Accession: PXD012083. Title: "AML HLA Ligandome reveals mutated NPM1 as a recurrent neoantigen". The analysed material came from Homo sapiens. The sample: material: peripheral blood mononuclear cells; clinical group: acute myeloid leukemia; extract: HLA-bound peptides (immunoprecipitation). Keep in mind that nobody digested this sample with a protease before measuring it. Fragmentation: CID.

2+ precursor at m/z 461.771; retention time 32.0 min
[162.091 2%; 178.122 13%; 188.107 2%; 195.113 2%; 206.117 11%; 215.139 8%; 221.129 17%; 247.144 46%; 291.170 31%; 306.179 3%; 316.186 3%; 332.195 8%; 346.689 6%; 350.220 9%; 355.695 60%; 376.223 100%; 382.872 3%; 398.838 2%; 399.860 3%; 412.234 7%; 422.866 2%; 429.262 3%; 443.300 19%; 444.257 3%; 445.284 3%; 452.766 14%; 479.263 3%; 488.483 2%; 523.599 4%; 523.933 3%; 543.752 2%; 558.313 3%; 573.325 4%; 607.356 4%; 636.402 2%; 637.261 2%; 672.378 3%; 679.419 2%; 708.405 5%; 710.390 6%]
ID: VLHEKTPV
Posterior probability: 0.99
Modified residues: none; Chemical formula: C42H71N11O12; Monoisotopic mass: 921.5284 Da; Matched intensity: 31%; Backbone bonds with an ion: 6 of 7; Neutral mass: 921.527 Da; Order taken from the database: P7-V8
Fragment ions: y(2) +PV at 215.139, y(3) +T at 316.186, y(5) +EK at 573.325, y(6) +H at 710.390, y(6)²⁺ at 355.695, y(7)²⁺ +L at 412.234, b(3) +VLH at 350.220, b(4) +E at 479.263, b(5) +K at 607.356, b(6) +T at 708.405, y(6)-H2O²⁺ at 346.689, prec-H2O²⁺ at 452.766